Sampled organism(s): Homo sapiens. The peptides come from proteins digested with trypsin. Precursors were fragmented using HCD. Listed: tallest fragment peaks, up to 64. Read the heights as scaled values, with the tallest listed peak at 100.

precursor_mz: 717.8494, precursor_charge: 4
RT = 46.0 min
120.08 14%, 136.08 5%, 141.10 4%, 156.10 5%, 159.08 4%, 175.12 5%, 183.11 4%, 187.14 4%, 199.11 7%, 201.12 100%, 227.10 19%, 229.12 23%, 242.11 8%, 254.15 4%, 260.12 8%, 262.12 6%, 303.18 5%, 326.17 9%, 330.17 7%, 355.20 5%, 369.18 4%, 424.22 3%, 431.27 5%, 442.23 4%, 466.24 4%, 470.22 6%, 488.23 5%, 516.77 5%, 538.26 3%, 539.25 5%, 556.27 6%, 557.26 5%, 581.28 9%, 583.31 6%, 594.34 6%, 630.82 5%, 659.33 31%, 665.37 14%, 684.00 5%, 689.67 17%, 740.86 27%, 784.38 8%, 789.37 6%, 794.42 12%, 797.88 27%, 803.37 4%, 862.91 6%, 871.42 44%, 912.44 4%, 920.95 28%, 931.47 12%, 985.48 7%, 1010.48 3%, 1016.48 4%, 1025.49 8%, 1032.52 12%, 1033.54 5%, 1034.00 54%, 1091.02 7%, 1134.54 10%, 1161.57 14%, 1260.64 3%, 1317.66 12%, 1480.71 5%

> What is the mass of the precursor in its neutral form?
First m/z − 1.00728, then × 4: 2867.368 Da.

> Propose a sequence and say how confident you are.
DITGTLSNPEVFNYGVETHEAYKQR
Estimated confidence: 99%

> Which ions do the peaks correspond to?
y1 175.12
y2 303.18
y3 431.27
y4 594.34
y5 665.37
y6 794.42
y7 931.47
y7^2 466.24
y8 1032.52
y8^2 516.77
y9 1161.57
y9^2 581.28
y10 1260.64
y10^2 630.82
y11 1317.66
y11^2 659.33
y12 1480.71
y12^2 740.86
y13^2 797.88
y14^2 871.42
y15^2 920.95
y16^2 985.48
y17^2 1034.00
y17^3 689.67
y18^2 1091.02
y19^2 1134.54
b2 229.12
b3 330.17
b5 488.23
y13-NH3^2 789.37
y14-NH3^2 862.91
y15-NH3^2 912.44
y17-NH3^2 1025.49
b4-H2O 369.18
b5-H2O 470.22
b6-H2O 583.31
b8-H2O 784.38
b10-H2O 1010.48
a2 201.12
int(TG) 159.08
int(PE-CO) 199.11
int(PE) 227.10
int(TGT-H2O) 242.11
int(TGT) 260.12
int(FN) 262.12
int(PEV) 326.17
immonium F 120.08
immonium Y 136.08

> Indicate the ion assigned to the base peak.
The peak at m/z 201.12 is a2: the first 2 residues (DI), charge 1+, minus CO.